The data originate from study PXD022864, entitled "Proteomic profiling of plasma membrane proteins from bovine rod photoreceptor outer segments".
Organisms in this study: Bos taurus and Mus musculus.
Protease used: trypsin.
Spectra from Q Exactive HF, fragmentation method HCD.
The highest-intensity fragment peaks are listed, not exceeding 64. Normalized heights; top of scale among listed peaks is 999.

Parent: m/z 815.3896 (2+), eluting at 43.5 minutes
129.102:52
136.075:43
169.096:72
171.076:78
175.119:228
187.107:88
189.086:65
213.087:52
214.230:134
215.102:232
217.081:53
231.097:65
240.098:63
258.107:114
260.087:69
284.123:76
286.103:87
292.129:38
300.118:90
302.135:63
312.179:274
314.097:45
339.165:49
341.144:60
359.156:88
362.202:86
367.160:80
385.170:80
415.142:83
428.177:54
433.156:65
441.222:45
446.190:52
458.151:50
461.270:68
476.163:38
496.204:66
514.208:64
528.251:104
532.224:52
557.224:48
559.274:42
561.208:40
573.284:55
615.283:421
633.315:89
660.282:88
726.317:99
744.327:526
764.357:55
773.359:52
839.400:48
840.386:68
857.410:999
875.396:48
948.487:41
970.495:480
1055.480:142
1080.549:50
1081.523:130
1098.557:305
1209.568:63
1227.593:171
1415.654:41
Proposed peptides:
* VDSTEQIIESSEHR (confidence 99%)
Modified residues: none | Calculated monoisotopic mass: 1628.7642 Da | Precursor mass error: +0.3 ppm | Bonds covered: 12 of 13 | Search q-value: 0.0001 | Protein: Interphotoreceptor matrix proteoglycan 2 (Impg2, Q80XH2) | Protein's organism: Mus musculus | Residues whose order the peaks leave open: V1-D2
Fragment assignments: 175.119: y1 | 312.179: y2 | 441.222: y3 | 528.251: y4 | 615.283: y5 | 744.327: y6 | 857.410: y7 | 970.495: y8 | 1098.557: y9 | 1227.593: y10 | 215.102: b2 | 302.135: b3 | 532.224: b5 | 660.282: b6 | 773.359: b7 | 726.317: y6-H2O | 839.400: y7-H2O | 840.386: y7-NH3 | 1080.549: y9-H2O | 1081.523: y9-NH3 | 284.123: b3-H2O | 385.170: b4-H2O | 514.208: b5-H2O | 187.107: a2 | 171.076: internal ST-H2O | 189.086: internal ST | 213.087: internal TE-H2O | 217.081: internal ES | 231.097: internal TE | 240.098: internal EQ-H2O | 258.107: internal EQ | 341.144: internal TEQ-H2O | 359.156: internal TEQ | 433.156: internal DSTE | 446.190: internal STEQ